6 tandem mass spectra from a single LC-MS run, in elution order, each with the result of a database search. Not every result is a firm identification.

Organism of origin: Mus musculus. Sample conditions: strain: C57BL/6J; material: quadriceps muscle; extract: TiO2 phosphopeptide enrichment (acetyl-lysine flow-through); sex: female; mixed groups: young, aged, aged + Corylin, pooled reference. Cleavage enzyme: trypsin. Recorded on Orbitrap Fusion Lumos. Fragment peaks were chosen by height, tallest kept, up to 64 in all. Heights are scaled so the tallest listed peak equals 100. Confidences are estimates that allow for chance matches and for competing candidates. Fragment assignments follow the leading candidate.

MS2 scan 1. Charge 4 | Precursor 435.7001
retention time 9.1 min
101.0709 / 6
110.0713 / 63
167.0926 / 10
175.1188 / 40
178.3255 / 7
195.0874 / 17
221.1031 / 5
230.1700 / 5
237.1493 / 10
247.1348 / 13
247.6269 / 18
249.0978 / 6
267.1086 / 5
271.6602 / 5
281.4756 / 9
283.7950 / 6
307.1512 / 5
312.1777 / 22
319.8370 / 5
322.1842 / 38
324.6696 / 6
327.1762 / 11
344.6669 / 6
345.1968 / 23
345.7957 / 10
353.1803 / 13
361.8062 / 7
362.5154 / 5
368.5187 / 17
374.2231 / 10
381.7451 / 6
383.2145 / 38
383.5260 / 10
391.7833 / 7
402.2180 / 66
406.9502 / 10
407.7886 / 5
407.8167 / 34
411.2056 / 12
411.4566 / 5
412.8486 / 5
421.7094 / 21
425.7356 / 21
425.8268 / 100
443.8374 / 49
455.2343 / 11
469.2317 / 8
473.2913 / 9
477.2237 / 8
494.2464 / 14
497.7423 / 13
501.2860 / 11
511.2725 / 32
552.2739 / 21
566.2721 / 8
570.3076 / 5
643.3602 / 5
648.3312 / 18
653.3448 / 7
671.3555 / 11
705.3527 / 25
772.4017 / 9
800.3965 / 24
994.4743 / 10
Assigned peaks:
* 175.1188 = y1 +R
* 312.1777 = y2 +H
* 383.2145 = y3 +A
* 511.2725 = y4 +Q
* 648.3312 = y5 +H
* 324.6696 = y5++
* 705.3527 = y6 +G
* 353.1803 = y6++
* 421.7094 = y7++ +H
* 281.4756 = y7+++
* 345.1968 = b1 +[TMT6plex]-D
* 402.2180 = b2 +G
* 501.2860 = b3 +V
* 494.2464 = y4-NH3
* 247.6269 = y4-NH3++
* 344.6669 = y6-NH3++
* 477.2237 = y8-H2O++
* 570.3076 = b4-H3PO4
* 671.3555 = b5-H3PO4
* 800.3965 = b6-H3PO4
* 469.2317 = b7-H3PO4++
* 994.4743 = b8-H3PO4
* 497.7423 = b8-H3PO4++
* 566.2721 = b9-H3PO4++
* 374.2231 = a2
* 473.2913 = a3
* 411.2056 = parent-H3PO4++++
* 167.0926 = int(HG-CO)
* 195.0874 = int(HG)
* 249.0978 = int(EH-H2O)
* 267.1086 = int(EH)
* 101.0709 = Q immonium
* 110.0713 = H immonium
* 230.1700 = intact tag
* 411.4566 = parent-H3PO4++++ isotope
Candidate: [TMT6plex]-DGVS[Phospho]TEHGHQAHR - 80%; [TMT6plex]-DGVST[Phospho]EHGHQAHR - 20%
Protein: Histidine-rich calcium-binding protein (Hrc, Q9WVE4)

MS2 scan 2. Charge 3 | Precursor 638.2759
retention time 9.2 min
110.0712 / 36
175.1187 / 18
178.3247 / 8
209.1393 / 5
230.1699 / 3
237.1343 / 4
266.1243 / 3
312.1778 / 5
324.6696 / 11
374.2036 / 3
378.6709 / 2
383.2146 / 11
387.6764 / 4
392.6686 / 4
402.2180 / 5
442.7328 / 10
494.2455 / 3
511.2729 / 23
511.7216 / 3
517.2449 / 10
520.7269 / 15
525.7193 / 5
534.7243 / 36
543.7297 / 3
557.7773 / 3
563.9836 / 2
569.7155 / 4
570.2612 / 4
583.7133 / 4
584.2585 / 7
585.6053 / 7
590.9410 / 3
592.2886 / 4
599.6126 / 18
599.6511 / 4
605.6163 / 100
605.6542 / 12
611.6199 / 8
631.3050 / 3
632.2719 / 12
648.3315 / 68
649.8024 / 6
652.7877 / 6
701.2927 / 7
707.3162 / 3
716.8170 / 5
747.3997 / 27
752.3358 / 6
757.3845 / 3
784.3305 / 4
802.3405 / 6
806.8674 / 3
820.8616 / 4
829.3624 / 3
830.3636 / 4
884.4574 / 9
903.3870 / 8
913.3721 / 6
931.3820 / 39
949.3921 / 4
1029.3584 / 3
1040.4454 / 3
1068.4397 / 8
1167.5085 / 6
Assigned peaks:
* 175.1187 = y1 +R
* 312.1778 = y2 +H
* 383.2146 = y3 +A
* 511.2729 = y4 +Q
* 648.3315 = y5 +H
* 324.6696 = y5++
* 747.3997 = y6 +V
* 374.2036 = y6++
* 884.4574 = y7 +H
* 442.7328 = y7++
* 557.7773 = y9++ +TE
* 402.2180 = b2 +[TMT6plex]-GD
* 517.2449 = b3 +D
* 632.2719 = b4 +D
* 1029.3584 = b7 +S[Phospho]TE
* 583.7133 = b8++ +H
* 494.2455 = y4-NH3
* 631.3050 = y5-NH3
* 592.2886 = y10-H3PO4++
* 649.8024 = y11-H3PO4++
* 707.3162 = y12-H3PO4++
* 701.2927 = b5-H3PO4
* 802.3405 = b6-H3PO4
* 931.3820 = b7-H3PO4
* 1068.4397 = b8-H3PO4
* 534.7243 = b8-H3PO4++
* 1167.5085 = b9-H3PO4
* 584.2585 = b9-H3PO4++
* 652.7877 = b10-H3PO4++
* 716.8170 = b11-H3PO4++
* 752.3358 = b12-H3PO4++
* 820.8616 = b13-H3PO4++
* 605.6163 = parent-H3PO4+++
* 209.1393 = int(HV-CO)
* 237.1343 = int(HV)
* 266.1243 = int(HQ)
* 110.0712 = H immonium
* 230.1699 = intact tag
Candidate: [TMT6plex]-GDDDS[Phospho]TEHVHQAHR - 98%
Formula: C71[13C]4H115N25[15N]O31P; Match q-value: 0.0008; Protein: Histidine-rich calcium-binding protein (Hrc, Q9WVE4)

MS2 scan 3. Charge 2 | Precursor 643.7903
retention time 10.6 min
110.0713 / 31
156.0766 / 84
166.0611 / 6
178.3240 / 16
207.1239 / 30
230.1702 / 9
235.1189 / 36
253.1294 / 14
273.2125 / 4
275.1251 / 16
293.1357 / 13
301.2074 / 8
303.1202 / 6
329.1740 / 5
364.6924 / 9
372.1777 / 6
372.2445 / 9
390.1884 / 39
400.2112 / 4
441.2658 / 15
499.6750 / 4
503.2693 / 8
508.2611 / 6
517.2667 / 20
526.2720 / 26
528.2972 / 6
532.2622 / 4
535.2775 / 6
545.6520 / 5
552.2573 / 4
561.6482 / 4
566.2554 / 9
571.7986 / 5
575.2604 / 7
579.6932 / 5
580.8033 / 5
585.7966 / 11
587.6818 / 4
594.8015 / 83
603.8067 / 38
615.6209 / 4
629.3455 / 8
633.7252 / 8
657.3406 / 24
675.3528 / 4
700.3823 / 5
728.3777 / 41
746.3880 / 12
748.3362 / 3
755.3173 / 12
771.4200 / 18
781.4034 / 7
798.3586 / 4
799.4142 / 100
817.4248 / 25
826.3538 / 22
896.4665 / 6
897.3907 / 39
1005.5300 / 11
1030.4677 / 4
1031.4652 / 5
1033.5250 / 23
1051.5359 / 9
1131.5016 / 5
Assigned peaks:
* 156.0766 = y1 +H
* 293.1357 = y2 +H
* 390.1884 = y3 +P
* 532.2622 = y5 +AA
* 748.3362 = y7 +SE
* 301.2074 = b1 +[TMT6plex]-A
* 372.2445 = b2 +A
* 755.3173 = b5 +S[Phospho]SE
* 826.3538 = b6 +A
* 897.3907 = b7 +A
* 1131.5016 = b9 +PH
* 566.2554 = b9++
* 275.1251 = y2-H2O
* 372.1777 = y3-H2O
* 441.2658 = b3-H3PO4
* 528.2972 = b4-H3PO4
* 657.3406 = b5-H3PO4
* 728.3777 = b6-H3PO4
* 799.4142 = b7-H3PO4
* 896.4665 = b8-H3PO4
* 1033.5250 = b9-H3PO4
* 517.2667 = b9-H3PO4++
* 273.2125 = a1
* 798.3586 = a6
* 594.8015 = parent-H3PO4++
* 207.1239 = int(PH-CO)
* 235.1189 = int(PH)
* 110.0713 = H immonium
* 230.1702 = intact tag
Candidate: [TMT6plex]-AAS[Phospho]SEAAPHH - 98%
Formula: C48[13C]4H81N15[15N]O20P; Protein: Striated muscle-specific serine/threonine-protein kinase (Speg, Q62407)

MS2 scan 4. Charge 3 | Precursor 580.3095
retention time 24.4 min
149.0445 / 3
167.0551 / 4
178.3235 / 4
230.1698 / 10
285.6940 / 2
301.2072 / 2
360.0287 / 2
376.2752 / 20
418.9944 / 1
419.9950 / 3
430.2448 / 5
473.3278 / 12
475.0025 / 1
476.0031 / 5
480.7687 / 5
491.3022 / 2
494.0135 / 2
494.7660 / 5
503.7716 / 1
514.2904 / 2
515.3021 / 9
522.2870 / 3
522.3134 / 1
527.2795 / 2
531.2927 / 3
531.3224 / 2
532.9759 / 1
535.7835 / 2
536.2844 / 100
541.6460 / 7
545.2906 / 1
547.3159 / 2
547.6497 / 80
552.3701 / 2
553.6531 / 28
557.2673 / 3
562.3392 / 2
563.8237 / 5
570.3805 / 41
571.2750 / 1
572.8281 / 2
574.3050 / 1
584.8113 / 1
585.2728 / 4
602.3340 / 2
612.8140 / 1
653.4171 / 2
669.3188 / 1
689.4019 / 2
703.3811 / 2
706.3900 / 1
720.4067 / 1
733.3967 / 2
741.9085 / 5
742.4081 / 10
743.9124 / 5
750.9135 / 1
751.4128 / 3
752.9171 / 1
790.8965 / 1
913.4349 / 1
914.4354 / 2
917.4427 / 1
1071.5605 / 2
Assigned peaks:
* 376.2752 = y1 +K[TMT6plex]
* 473.3278 = y2 +P
* 570.3805 = y3 +P
* 285.6940 = y3++
* 612.8140 = y8++
* 301.2072 = b1 +[TMT6plex]-A
* 515.3021 = b3 +VN[Deamidated]
* 585.2728 = b8++
* 552.3701 = y3-H2O
* 653.4171 = y4-H2O
* 563.8237 = y8-H3PO4++
* 1071.5605 = b8-H3PO4
* 536.2844 = b8-H3PO4++
* 584.8113 = b9-H3PO4++
* 547.6497 = parent-H3PO4+++
* 574.3050 = parent-H2O+++
* 230.1698 = intact tag
Candidate: [TMT6plex]-AVN[Deamidated]S[Phospho]TRETPPK[TMT6plex] - 45%; another sequence or form - 55%

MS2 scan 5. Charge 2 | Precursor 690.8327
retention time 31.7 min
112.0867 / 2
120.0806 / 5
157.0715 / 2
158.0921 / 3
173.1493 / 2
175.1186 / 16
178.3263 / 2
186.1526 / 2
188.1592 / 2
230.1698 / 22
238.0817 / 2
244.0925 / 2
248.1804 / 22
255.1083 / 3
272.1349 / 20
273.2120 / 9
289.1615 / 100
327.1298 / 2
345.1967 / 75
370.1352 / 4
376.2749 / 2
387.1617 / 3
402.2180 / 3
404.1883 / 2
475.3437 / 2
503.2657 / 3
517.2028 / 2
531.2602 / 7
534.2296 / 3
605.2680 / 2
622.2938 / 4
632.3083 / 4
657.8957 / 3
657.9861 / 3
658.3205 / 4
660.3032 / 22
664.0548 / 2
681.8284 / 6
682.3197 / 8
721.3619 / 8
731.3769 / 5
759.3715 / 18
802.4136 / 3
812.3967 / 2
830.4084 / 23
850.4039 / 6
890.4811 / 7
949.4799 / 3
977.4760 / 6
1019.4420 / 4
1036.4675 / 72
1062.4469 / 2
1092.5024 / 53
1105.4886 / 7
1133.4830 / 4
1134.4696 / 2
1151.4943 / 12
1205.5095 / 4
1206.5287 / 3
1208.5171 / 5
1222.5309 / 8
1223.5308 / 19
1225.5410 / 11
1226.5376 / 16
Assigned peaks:
* 175.1186 = y1 +R
* 289.1615 = y2 +N
* 404.1883 = y3 +D
* 622.2938 = y5 +AF
* 721.3619 = y6 +V
* 850.4039 = y7 +E
* 1036.4675 = y9 +GE
* 345.1967 = b1 +[TMT6plex]-N[Deamidated]
* 402.2180 = b2 +G
* 531.2602 = b3 +E
* 660.3032 = b4 +E
* 759.3715 = b5 +V
* 830.4084 = b6 +A
* 977.4760 = b7 +F
* 1092.5024 = b8 +D
* 158.0921 = y1-NH3
* 272.1349 = y2-NH3
* 387.1617 = y3-NH3
* 534.2296 = y4-NH3
* 605.2680 = y5-NH3
* 1019.4420 = y9-NH3
* 812.3967 = b6-H2O
* 503.2657 = a3
* 632.3083 = a4
* 731.3769 = a5
* 802.4136 = a6
* 949.4799 = a7
* 681.8284 = parent-H2O++
* 682.3197 = parent-NH3++
* 112.0867 = R-NH3 immonium
* 120.0806 = F immonium
* 230.1698 = intact tag
Candidate: [TMT6plex]-N[Deamidated]GEEVAFDNR - 99%
Formula: C55[13C]4H90N15[15N]O22; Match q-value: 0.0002; Protein: Titin (Ttn, A2ASS6)

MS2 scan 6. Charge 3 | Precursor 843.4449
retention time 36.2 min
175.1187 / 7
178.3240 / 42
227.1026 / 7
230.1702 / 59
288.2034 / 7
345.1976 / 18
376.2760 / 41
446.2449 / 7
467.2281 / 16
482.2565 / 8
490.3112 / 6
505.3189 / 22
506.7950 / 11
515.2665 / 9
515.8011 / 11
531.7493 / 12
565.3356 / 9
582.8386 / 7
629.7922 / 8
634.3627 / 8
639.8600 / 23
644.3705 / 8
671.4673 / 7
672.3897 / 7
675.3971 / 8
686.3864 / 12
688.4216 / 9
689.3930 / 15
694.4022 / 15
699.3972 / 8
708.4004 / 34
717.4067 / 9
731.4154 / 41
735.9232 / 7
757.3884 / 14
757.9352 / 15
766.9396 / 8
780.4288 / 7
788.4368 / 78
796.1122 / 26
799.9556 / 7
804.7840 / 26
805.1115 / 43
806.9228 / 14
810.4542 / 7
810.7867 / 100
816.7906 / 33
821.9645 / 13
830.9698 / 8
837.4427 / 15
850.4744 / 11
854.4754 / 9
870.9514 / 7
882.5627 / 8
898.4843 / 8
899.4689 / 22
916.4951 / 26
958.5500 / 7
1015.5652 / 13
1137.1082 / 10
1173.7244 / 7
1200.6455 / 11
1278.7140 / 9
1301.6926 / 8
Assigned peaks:
* 376.2760 = y1 +K[TMT6plex]
* 505.3189 = y2 +E
* 634.3627 = y3 +E
* 731.4154 = y4 +P
* 788.4368 = y5 +G
* 916.4951 = y6 +Q
* 1015.5652 = y7 +V
* 1200.6455 = y9 +GQ
* 1301.6926 = y10 +T
* 958.5500 = y14++
* 345.1976 = b1 +[TMT6plex]-N[Deamidated]
* 757.3884 = b10++
* 806.9228 = b11++ +V
* 870.9514 = b12++ +Q
* 899.4689 = b13++ +G
* 898.4843 = y6-H2O
* 515.2665 = b3-H3PO4
* 515.8011 = b6-H3PO4++
* 565.3356 = b7-H3PO4++
* 644.3705 = b9-H3PO4++
* 708.4004 = b10-H3PO4++
* 757.9352 = b11-H3PO4++
* 821.9645 = b12-H3PO4++
* 850.4744 = b13-H3PO4++
* 810.7867 = parent-H3PO4+++
* 837.4427 = parent-H2O+++
* 227.1026 = int(PE)
* 230.1702 = intact tag
Candidate: [TMT6plex]-N[Deamidated]T[Phospho]SK[TMT6plex]GTVTGQVQGPEEK[TMT6plex] - 90%
Formula: C96[13C]12H182N24[15N]3O39P; Protein: Acylphosphatase-2 (Acyp2, P56375)